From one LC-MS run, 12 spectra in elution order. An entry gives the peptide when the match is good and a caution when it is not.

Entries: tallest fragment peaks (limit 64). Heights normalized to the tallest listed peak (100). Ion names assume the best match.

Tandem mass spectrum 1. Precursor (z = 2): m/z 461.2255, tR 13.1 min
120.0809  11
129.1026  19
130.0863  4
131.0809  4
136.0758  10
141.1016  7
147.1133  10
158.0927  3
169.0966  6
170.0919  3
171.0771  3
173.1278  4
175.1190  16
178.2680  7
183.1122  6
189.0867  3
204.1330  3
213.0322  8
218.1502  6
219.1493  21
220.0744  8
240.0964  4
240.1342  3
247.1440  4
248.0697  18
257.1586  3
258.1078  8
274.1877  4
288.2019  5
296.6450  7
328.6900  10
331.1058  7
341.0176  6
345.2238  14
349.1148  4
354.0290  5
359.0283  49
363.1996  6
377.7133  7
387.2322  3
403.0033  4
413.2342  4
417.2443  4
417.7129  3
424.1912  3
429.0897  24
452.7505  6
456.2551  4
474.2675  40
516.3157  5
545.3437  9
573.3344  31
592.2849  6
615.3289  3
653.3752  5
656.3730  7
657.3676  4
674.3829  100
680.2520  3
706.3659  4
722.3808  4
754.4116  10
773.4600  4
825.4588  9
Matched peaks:
  674.3829 y6
  474.2675 y4
  573.3344 y5
  248.0697 b2
  175.1190 y1
  345.2238 y3
  328.6900 y6-H2O++
  220.0744 a2
  656.3730 y6-H2O
  331.1058 b3-H2O
  349.1148 b3
  274.1877 y2
  456.2551 y4-H2O
  257.1586 y2-NH3
  158.0927 y1-NH3
  417.7129 y7++
Putative peptide: SC[Carbamidomethyl]TVEAVR, probability 0.99

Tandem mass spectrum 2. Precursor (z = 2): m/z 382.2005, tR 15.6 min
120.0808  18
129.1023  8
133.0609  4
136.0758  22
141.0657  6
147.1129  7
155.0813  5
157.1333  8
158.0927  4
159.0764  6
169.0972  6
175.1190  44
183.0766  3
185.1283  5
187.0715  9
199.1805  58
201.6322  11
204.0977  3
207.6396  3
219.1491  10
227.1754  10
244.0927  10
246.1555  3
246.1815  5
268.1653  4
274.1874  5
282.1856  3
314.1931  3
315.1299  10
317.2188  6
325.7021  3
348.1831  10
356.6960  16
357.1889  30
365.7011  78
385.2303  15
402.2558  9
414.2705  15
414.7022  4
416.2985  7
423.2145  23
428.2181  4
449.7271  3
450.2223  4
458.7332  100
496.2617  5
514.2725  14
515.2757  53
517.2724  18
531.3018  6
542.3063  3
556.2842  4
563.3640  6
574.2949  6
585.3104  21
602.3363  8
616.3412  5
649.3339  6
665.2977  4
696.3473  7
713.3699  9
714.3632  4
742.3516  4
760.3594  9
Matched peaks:
  136.0758 imm(Y)
  414.2705 y4
  187.0715 b2
  129.1023 y1-H2O
  147.1129 y1
  159.0764 a2
  317.2188 y3
  246.1815 y2
  207.6396 y4++
Putative peptide: EGYPAVK, probability 0.90

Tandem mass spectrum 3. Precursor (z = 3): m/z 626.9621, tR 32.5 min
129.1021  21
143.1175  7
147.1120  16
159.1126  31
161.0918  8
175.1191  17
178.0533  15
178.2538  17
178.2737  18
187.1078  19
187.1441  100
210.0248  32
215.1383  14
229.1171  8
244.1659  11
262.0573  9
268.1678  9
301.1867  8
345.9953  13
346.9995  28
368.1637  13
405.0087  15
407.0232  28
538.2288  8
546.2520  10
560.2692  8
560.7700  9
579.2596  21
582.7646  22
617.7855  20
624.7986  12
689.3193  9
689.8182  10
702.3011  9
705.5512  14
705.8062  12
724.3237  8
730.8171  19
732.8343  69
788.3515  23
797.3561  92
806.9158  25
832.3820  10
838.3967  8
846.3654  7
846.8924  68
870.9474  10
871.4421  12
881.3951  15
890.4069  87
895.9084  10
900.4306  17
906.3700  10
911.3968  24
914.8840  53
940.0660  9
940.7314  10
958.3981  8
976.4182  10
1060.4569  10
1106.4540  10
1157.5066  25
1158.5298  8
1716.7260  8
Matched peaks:
  797.3561 y12++
  890.4069 y14++
  732.8343 y11++
  846.8924 y13++
  159.1126 a2
  788.3515 y12-H2O++
  187.1078 b2
  175.1191 y1
  881.3951 y14-H2O++
  624.7986 y9++
  689.8182 y10++ isotope
  689.3193 y10++
  268.1678 b3-H2O
  724.3237 y11-NH3++
Putative peptide: VSVESEESYSHWQRR, probability 0.99

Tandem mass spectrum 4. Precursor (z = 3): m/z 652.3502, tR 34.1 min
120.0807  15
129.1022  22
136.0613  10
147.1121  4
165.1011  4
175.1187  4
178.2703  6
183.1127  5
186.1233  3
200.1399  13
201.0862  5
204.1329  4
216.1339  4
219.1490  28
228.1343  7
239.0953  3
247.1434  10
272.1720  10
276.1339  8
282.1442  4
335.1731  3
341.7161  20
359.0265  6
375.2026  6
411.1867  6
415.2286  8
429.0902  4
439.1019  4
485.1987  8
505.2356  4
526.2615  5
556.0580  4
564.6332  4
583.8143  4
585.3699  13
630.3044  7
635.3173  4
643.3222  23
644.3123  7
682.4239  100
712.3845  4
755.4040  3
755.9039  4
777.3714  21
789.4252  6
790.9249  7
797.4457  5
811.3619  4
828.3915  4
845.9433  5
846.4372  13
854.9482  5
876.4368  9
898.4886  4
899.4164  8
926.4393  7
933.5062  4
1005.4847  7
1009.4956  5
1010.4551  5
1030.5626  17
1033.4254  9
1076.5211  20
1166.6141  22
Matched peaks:
  682.4239 y6
  219.1490 a2
  1166.6141 y11
  341.7161 y6++
  120.0807 imm(F)
  585.3699 y5
  846.4372 y16-NH3++
  247.1434 b2
  276.1339 FQ internal
  485.1987 PGNTD internal
  415.2286 QASK internal
  790.9249 y15++
  789.4252 b7
  411.1867 TDPP internal
  375.2026 b3
  797.4457 y7
  854.9482 y16++
  845.9433 y16-H2O++
  216.1339 SK internal
  755.9039 y14++ isotope
  583.8143 y11++
  175.1187 y1
  898.4886 y8
  755.4040 y14++
Putative peptide: VFQASKQPGNTDPPTVIR, probability 0.99

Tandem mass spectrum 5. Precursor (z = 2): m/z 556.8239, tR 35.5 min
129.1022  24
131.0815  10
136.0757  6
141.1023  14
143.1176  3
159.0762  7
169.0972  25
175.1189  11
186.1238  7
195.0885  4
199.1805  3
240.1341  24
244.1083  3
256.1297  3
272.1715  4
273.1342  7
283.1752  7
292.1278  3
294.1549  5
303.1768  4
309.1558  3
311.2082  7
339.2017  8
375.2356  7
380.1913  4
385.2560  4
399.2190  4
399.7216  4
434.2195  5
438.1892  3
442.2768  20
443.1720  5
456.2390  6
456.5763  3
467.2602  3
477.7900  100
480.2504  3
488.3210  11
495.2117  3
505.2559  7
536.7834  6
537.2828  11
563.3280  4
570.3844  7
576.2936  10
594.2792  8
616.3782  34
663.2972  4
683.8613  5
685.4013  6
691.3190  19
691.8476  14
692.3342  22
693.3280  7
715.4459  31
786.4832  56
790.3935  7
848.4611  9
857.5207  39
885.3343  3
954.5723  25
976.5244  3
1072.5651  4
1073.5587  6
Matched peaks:
  477.7900 y9++
  786.4832 y7
  857.5207 y8
  616.3782 y5
  715.4459 y6
  169.0972 AP internal
  954.5723 y9
  240.1341 APA internal
  141.1023 AP-CO internal
  175.1189 y1
  488.3210 y4
  131.0815 a2
  339.2017 PAAV internal
  375.2356 y3
  159.0762 b2
  380.1913 b5-H2O
  256.1297 b3
  309.1558 b4-H2O
  467.2602 PAAVQ internal
Putative peptide: SAPAAVQLTVR, probability 0.99
Probable second peptide in the scan: NWHGVPGKVDAAMAGR, 3+, precursor 555.95. Ions: y3 303.1768, y4 434.2195, b3 438.1892, b4 495.2117, y5 505.2559, y6 576.2936, b5 594.2792, y7 691.3190

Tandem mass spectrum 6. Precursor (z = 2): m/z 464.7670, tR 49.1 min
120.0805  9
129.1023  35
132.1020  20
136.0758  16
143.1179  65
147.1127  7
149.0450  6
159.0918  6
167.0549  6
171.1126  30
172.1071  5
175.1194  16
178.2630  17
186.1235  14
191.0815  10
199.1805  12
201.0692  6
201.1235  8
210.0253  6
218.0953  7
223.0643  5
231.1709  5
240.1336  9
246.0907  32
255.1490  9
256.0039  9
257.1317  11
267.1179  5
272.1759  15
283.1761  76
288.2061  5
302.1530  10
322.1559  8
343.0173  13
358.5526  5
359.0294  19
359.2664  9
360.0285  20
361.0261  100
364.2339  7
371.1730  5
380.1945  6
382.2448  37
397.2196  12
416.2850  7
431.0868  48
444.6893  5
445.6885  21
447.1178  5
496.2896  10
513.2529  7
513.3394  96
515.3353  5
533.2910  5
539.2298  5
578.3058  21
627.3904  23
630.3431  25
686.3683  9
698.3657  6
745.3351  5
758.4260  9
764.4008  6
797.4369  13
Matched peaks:
  513.3394 y5
  283.1761 PGK internal
  143.1179 a2
  382.2448 PGKV internal
  171.1126 b2
  627.3904 y6
  132.1020 y1
  797.4369 b8
  397.2196 NPGK internal
  302.1530 b3
  758.4260 y7
  359.2664 y3
  513.2529 b5
  416.2850 y4
  698.3657 b7
  231.1709 y2
Putative peptide: GLMNPGKVL, probability 0.99

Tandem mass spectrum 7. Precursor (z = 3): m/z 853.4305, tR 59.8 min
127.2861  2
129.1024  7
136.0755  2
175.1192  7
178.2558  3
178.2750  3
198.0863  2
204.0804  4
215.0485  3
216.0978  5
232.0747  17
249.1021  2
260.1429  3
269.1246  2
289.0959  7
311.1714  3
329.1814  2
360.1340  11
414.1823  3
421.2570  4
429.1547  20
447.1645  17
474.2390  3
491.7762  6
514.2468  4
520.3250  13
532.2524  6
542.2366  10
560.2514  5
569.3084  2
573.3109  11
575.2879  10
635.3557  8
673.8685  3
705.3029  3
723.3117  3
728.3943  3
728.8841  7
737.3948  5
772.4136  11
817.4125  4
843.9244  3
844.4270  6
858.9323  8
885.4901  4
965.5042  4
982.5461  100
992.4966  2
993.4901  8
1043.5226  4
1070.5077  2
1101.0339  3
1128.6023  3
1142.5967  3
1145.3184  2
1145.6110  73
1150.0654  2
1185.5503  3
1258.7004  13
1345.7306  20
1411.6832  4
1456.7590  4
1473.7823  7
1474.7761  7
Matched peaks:
  573.3109 b5
  575.2879 y5
  993.4901 y18++
  858.9323 y15++
  129.1024 y1-H2O
  260.1429 b2
  474.2390 b4
  1150.0654 y21++
  136.0755 imm(Y)
  992.4966 b18++
Putative peptide: MKVDVGPDPSLVYRPDVDPEMAK, probability 0.60; else something else, probability 0.40

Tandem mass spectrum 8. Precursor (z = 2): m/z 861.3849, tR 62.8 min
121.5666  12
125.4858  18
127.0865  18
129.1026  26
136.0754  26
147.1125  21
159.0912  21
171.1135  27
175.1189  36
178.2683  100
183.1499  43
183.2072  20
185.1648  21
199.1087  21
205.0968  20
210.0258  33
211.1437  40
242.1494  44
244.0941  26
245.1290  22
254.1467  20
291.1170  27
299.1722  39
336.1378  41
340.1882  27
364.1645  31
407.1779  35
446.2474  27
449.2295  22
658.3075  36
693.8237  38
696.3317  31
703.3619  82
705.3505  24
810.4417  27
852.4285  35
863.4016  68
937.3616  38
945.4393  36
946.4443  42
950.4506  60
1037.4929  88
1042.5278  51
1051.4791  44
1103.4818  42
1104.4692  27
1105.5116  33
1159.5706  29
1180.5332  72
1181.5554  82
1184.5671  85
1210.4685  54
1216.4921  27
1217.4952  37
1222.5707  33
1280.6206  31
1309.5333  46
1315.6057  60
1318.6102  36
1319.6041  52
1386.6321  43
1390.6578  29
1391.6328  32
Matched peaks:
  1037.4929 y9
  1184.5671 y10
  1315.6057 y11
  950.4506 y8
  1386.6321 y12
  336.1378 b3
  693.8237 y12++
  658.3075 y11++
  407.1779 b4
  364.1645 y3
  129.1026 y1-H2O
  147.1125 y1
  205.0968 b2
Putative peptide: GFMAMFSSEKLEC[Carbamidomethyl]GK, probability 0.99

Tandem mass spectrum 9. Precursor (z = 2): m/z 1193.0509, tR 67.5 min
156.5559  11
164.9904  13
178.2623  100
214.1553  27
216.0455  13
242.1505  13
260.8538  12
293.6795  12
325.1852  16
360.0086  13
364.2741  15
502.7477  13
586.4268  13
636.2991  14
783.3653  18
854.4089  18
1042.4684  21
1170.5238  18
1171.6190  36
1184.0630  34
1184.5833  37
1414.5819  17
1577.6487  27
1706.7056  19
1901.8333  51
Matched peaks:
  1901.8333 y17
  1184.0630 parent-H2O++
  214.1553 a2
  1577.6487 y14
  1042.4684 y10
  1170.5238 y11
  854.4089 y8
  783.3653 y7
  1414.5819 y13
  325.1852 PVQ internal
  636.2991 y6
  242.1505 b2
Putative peptide: QLIEPVQYDEQGMAFSTSEGR, probability 0.90

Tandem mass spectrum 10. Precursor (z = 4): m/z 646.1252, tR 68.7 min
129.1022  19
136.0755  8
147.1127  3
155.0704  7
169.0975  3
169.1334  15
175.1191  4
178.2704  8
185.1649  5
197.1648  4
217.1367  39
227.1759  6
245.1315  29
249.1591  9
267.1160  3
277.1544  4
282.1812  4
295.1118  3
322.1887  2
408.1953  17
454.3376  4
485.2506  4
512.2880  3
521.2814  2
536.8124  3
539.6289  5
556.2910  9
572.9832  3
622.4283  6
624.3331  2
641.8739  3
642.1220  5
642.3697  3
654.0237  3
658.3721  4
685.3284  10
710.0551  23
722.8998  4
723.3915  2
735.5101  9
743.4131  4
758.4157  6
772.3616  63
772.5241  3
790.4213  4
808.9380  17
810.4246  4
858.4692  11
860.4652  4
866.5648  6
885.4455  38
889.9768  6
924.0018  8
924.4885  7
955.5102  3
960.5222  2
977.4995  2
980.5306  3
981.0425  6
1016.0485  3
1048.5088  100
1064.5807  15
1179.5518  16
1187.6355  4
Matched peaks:
  710.0551 y19+++
  129.1022 y1-H2O
  808.9380 y14++
  1064.5807 y19++
  169.1334 b3-H2O++
  858.4692 y15++
  735.5101 b7
  924.0018 y16++
  866.5648 b8
  758.4157 y13++
  622.4283 b6
  642.1220 parent-NH3++++ isotope
  539.6289 y14+++
  722.8998 y12++
  860.4652 y7
  282.1812 PAL internal
  658.3721 y11++
  1187.6355 y10
  454.3376 b4
  536.8124 y9++
  980.5306 y17++
  1016.0485 y18++
  654.0237 y17+++
  642.3697 parent-NH3++++ 2nd isotope
  147.1127 y1
  512.2880 PALMV internal
  641.8739 parent-NH3++++
Putative peptide: KILVPALMVTAEKDIVLRPEMSK, probability 0.99
Probable second peptide in the scan: IMYLSEAYFR, 2+, precursor 646.82. Ions: y1 175.1191, b2 245.1315, y2 322.1887, b3 408.1953, y3 485.2506, b4 521.2814, y4 556.2910, y5 685.3284, y6 772.3616, y7 885.4455, y8 1048.5088, y9 1179.5518

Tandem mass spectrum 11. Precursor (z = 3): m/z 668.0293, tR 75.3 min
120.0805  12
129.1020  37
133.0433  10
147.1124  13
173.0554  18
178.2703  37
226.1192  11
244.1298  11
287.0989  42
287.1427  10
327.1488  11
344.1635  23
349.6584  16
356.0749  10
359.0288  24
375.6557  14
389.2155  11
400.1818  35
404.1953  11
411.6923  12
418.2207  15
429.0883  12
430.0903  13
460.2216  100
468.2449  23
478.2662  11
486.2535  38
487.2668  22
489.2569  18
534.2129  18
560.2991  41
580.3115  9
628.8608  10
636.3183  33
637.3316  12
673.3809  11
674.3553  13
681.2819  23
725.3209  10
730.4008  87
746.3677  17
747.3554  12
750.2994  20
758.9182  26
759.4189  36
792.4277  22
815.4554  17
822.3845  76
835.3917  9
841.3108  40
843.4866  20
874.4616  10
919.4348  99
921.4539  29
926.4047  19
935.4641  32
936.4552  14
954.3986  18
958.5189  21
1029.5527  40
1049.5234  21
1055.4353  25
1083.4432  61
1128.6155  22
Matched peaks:
  730.4008 y7
  560.2991 y5
  1029.5527 y10
  486.2535 b4
  759.4189 y14++ isotope
  758.9182 y14++
  468.2449 b4-H2O
  487.2668 b8++
  1128.6155 y11
  958.5189 y9
  843.4866 y8
  489.2569 y4
  815.4554 y15++
  746.3677 b6
  418.2207 y3
  674.3553 PYKVAD internal
  478.2662 b8-H2O++
  673.3809 y6
  628.8608 y12++
  874.4616 b7
  580.3115 b10++
Putative peptide: [Acetyl]-SDKLPYKVADIGLAAWGR, probability 0.99

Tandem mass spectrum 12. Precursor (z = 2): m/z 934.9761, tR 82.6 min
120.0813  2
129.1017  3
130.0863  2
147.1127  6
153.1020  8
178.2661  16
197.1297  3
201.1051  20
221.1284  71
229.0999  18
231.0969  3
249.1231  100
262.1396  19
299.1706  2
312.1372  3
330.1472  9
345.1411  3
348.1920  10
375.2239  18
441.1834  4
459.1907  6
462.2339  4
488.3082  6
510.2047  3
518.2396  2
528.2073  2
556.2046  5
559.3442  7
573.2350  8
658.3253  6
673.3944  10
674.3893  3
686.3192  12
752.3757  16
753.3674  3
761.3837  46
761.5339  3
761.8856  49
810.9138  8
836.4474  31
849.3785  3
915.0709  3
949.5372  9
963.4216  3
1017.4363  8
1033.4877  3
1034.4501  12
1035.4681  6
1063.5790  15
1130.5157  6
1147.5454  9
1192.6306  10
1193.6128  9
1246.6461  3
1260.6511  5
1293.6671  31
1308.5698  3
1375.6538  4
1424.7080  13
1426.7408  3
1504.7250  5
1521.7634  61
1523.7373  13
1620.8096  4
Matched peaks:
  249.1231 b2
  221.1284 a2
  1521.7634 y13
  761.8856 y13++ isotope
  761.3837 y13++
  836.4474 y7
  1293.6671 y11
  201.1051 PM-CO internal
  262.1396 y2
  375.2239 y3
  229.0999 PM internal
  752.3757 y13-H2O++
  1063.5790 y9
  1424.7080 y12
  686.3192 PMTENI internal
  1192.6306 y10
  348.1920 b3
  949.5372 y8
  330.1472 PMT internal
  573.2350 PMTEN internal
  810.9138 y14++
  559.3442 y5
  459.1907 PMTE internal
  147.1127 y1
  488.3082 y4
  1504.7250 y13-NH3
  462.2339 IYNA internal
  129.1017 y1-H2O
  197.1297 VP internal
  231.0969 TE internal
  345.1411 TEN internal
  312.1372 PMT-H2O internal
  120.0813 imm(F)
  130.0863 y1-NH3
  299.1706 NAI internal
Putative peptide: TFVPMTENIYNAIIDK, probability 0.99

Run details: Organism: Mus musculus. Sample conditions: material: kidney; time: adult; extract: 80S ribosome (monosome) proteins. Digestion protease: trypsin. Peptides were fragmented with HCD and the spectra were recorded on Orbitrap Fusion Lumos.